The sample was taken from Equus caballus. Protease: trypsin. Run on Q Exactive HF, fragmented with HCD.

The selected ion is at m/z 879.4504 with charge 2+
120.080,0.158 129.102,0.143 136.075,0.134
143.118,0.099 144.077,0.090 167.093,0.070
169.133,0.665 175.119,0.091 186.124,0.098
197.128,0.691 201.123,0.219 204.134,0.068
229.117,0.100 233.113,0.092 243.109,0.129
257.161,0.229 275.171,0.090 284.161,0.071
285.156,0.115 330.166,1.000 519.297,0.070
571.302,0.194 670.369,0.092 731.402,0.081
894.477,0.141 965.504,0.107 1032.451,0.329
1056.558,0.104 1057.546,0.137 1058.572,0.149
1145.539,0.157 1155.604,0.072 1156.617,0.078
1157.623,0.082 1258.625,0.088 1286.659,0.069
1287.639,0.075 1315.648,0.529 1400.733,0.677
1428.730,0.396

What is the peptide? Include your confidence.
RLWDVSC(+57.02)DLLGIPVD 99%

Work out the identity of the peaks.
233.113 y2 | 330.166 y3 | 571.302 b4 | 670.369 b5 | 1032.451 b8 | 1145.539 b9 | 1258.625 b10 | 1315.648 b11 | 1400.733 a12 | 1428.730 b12

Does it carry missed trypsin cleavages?
Number missed: 1, directly after R1.

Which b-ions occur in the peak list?
b4, b5, b8, b9, b10, b11 and b12.

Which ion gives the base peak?
Ion: y3. m/z: 330.166. Corresponds to the last 3 residues (PVD), charge 1+.